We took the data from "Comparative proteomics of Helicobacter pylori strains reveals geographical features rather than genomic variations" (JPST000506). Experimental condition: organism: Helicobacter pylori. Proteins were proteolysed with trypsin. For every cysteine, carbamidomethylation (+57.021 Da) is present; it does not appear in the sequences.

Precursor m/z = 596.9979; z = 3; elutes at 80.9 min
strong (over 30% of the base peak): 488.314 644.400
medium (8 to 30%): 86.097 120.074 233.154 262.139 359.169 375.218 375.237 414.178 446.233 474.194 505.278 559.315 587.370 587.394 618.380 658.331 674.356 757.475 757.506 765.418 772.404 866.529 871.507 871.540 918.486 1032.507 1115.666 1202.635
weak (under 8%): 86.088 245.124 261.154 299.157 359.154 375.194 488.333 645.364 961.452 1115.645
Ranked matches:
1. FLNAIDPFNLGVLLSR [0.99]
Modified residues: none | Formula: C84H133N21O22 | Precursor error: -12.0 ppm | Share of listed intensity explained: 57% | Backbone bonds with an ion: 9 of 15 | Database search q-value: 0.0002 | Order taken from the database: F1-A4, P7-F8, L14-R16
Explained peaks: 86.10 immonium L/I | 245.12 y(2)-17 | 375.24 y(3) | 446.23 b(4) | 488.31 y(4) | 559.32 b(5) | 587.39 y(5) | 644.40 y(6) | 674.36 b(6) | 757.51 y(7) | 871.54 y(8) | 918.49 b(8) | 1032.51 b(9) | 1115.67 y(10) | 1202.64 b(11)